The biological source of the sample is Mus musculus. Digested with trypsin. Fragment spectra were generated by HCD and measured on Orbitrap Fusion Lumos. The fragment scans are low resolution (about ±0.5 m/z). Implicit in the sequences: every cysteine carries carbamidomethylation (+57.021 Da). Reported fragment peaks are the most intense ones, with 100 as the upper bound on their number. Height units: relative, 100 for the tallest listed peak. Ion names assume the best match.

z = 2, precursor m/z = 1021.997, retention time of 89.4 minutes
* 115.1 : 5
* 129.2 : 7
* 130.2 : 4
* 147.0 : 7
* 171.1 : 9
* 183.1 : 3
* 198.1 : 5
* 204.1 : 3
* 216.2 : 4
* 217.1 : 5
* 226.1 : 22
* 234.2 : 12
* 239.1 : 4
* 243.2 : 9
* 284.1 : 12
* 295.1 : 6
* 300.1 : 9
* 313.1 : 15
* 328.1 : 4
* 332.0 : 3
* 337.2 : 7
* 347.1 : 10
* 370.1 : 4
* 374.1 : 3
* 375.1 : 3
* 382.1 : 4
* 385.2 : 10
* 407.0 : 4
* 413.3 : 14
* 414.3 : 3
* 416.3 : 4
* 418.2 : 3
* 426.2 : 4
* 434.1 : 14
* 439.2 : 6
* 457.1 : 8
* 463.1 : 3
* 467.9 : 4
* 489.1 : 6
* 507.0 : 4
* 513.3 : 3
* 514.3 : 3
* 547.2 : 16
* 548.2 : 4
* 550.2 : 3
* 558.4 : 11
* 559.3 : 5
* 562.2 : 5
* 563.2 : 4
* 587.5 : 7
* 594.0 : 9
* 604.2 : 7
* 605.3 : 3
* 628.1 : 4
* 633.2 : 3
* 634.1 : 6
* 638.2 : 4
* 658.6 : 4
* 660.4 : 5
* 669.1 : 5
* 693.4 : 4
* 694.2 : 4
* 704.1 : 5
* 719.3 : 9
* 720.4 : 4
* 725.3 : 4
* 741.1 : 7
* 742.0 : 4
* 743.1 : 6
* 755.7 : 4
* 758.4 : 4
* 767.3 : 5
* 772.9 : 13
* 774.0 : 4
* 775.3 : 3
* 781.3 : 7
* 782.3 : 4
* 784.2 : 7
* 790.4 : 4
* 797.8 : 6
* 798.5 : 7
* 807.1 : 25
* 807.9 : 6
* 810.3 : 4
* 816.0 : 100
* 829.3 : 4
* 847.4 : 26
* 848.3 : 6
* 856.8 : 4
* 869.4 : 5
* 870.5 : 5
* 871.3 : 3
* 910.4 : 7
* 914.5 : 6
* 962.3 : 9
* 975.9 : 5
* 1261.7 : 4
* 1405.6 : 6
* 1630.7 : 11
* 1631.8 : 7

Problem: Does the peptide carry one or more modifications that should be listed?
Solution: No, there is none to report.

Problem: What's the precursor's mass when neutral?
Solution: 2041.979 Da, from (m/z − 1.00728) × 2.

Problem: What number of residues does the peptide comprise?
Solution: The peptide is 21 residues long.

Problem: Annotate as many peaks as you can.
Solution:
m/z 147.0: y1
m/z 234.2: y2
m/z 347.1: y3
m/z 434.1: y4
m/z 547.2: y5
m/z 719.3: y7
m/z 790.4: y8
m/z 847.4: y9
m/z 962.3: y10
m/z 1261.7: y13
m/z 1405.6: y15
m/z 1630.7: y17
m/z 816.0: y17++
m/z 171.1: b2
m/z 284.1: b3
m/z 413.3: b4
m/z 638.2: b6
m/z 725.3: b7
m/z 869.4: b9
m/z 216.2: y2-H2O
m/z 217.1: y2-NH3
m/z 829.3: y9-H2O
m/z 807.1: y17-H2O++
m/z 385.2: a4
m/z 414.3: b4 isotope
m/z 548.2: y5 isotope
m/z 720.4: y7 isotope
m/z 848.3: y9 isotope
m/z 1631.8: y17 isotope

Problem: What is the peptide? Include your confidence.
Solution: LGLEPQSGSPDDGAGDLSLSK, 99%

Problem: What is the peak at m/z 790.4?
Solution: That peak, m/z 790.4, is y8: the last 8 residues (AGDLSLSK), charge 1+.

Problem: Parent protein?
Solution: Zinc finger protein PLAG1 (Plag1, Q9QYE0), residues 381 to 401.